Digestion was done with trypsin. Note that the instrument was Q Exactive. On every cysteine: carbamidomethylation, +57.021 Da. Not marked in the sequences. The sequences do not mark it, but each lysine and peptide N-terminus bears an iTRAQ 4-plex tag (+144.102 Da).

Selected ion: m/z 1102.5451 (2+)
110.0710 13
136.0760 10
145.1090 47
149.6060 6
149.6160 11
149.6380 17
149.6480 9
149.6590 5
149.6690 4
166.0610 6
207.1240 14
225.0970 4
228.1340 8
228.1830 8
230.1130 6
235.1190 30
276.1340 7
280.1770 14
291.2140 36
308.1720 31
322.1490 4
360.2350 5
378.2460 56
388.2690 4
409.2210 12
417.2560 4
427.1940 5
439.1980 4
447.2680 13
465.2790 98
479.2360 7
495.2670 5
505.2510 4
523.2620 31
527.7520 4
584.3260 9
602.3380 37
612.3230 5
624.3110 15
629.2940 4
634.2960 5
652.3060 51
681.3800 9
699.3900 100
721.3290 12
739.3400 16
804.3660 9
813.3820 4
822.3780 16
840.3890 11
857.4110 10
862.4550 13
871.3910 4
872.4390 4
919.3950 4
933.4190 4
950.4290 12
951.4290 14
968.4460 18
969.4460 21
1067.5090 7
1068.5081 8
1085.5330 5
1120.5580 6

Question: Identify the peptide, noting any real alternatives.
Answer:
- YTNESTQVQFYPHSSK 99%

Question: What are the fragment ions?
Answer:
* 291.2140 = y1
* 378.2460 = y2
* 465.2790 = y3
* 602.3380 = y4
* 699.3900 = y5
* 862.4550 = y6
* 308.1720 = b1
* 409.2210 = b2
* 523.2620 = b3
* 652.3060 = b4
* 739.3400 = b5
* 840.3890 = b6
* 968.4460 = b7
* 1067.5090 = b8
* 360.2350 = y2-H2O
* 447.2680 = y3-H2O
* 584.3260 = y4-H2O
* 681.3800 = y5-H2O
* 1120.5580 = y8-NH3
* 505.2510 = b3-H2O
* 634.2960 = b4-H2O
* 721.3290 = b5-H2O
* 822.3780 = b6-H2O
* 950.4290 = b7-H2O
* 951.4290 = b7-NH3
* 280.1770 = a1
* 495.2670 = a3
* 624.3110 = a4
* 207.1240 = int PH-CO
* 225.0970 = int HS
* 228.1340 = int QV
* 230.1130 = int TQ
* 235.1190 = int PH
* 276.1340 = int QF
* 322.1490 = int PHS
* 439.1980 = int QFY
* 110.0710 = imm(H)
* 136.0760 = imm(Y)
* 145.1090 = tag ion
* 969.4460 = b7 isotope
* 1068.5081 = b8 isotope

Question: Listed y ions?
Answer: y1, y2, y3, y4, y5 and y6.

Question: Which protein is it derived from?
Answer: Tektin-4 (Tekt4, Q149S1), residues 231 to 246.

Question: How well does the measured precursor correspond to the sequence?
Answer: Error -1.5 ppm vs. calculated m/z 1102.5467.